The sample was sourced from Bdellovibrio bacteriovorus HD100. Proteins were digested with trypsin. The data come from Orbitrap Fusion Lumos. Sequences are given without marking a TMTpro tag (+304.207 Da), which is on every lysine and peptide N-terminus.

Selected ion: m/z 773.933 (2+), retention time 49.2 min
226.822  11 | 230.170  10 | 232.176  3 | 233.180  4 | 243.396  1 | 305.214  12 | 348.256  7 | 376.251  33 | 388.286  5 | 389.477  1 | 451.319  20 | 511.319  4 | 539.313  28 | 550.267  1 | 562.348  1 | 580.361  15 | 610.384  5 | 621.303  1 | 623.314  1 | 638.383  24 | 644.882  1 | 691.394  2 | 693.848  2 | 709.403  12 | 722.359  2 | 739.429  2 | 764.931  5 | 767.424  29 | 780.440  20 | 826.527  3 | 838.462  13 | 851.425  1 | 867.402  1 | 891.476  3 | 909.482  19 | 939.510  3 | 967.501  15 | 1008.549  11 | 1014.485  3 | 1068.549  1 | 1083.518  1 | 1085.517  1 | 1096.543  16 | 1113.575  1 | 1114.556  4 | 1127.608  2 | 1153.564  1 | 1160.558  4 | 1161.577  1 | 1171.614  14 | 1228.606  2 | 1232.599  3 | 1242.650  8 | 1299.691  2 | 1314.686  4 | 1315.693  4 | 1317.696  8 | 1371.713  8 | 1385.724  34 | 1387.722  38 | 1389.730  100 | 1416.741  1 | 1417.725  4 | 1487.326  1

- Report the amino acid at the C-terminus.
  Lysine, symbol K.

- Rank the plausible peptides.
  1) AYVEAEEK	99%

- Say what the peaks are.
  376.251 (b1), 767.424 (b4), 539.313 (b2), 638.383 (b3), 780.440 (y4), 451.319 (y1), 909.482 (y5), 1096.543 (b7), 580.361 (y2), 967.501 (b6), 1171.614 (y7), 838.462 (b5), 305.214 (intact tag), 709.403 (y3), 1008.549 (y6), 348.256 (a1), 610.384 (a3), 764.931 (precursor-18^2), 511.319 (a2), 891.476 (y5-18), 939.510 (a6), 739.429 (a4), 691.394 (y3-18), 1068.549 (a7), 562.348 (y2-18)

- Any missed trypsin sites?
  Missed sites: 0.

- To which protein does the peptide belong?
  Ribonucleoside-diphosphate reductase (nrdA, Q6MLM3), residues 371 to 378.